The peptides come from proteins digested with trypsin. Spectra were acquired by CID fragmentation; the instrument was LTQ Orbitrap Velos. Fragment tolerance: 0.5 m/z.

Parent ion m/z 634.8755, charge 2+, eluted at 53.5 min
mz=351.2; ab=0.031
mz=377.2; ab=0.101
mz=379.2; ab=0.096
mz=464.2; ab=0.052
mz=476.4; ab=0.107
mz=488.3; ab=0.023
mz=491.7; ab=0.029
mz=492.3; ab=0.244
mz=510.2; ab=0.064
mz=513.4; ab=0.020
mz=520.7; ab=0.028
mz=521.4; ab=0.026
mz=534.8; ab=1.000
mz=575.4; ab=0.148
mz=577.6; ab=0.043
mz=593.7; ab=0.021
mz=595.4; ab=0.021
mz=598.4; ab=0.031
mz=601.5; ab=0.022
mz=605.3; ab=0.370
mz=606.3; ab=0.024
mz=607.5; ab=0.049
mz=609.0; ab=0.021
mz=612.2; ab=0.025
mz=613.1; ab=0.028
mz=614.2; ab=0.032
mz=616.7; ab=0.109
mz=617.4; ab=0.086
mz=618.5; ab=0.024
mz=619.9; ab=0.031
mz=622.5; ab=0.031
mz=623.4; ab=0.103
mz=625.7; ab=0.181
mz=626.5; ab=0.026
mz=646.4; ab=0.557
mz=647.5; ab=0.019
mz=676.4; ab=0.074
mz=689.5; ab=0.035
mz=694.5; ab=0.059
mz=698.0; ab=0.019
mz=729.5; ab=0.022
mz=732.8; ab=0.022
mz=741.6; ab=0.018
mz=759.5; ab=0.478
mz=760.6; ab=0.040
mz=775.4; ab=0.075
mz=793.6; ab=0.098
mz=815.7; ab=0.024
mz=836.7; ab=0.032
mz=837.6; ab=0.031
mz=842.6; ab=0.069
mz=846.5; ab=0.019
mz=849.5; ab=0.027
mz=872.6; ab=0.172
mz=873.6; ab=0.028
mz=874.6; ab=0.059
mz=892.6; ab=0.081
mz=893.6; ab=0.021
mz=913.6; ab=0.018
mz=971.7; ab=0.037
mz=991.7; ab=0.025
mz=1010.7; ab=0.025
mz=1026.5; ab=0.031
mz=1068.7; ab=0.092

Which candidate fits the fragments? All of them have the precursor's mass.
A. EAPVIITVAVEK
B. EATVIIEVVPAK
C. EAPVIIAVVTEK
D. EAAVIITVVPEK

Best fit: C

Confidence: 99%
Peak labels:
y3: 377.2
b4-H2O: 379.2
y4: 476.4
b5-H2O: 492.3
b5: 510.2
y10^2+: 534.8
y5: 575.4
a6: 595.4
b6: 623.4
parent-H2O^2+: 625.7
y6: 646.4
y6 isotope: 647.5
b7-H2O: 676.4
b7: 694.5
y7-H2O: 741.6
y7: 759.5
y7 isotope: 760.6
b8-H2O: 775.4
b8: 793.6
y8: 872.6
y8 isotope: 873.6
b9-H2O: 874.6
b9: 892.6
b9 isotope: 893.6
y9: 971.7
y10: 1068.7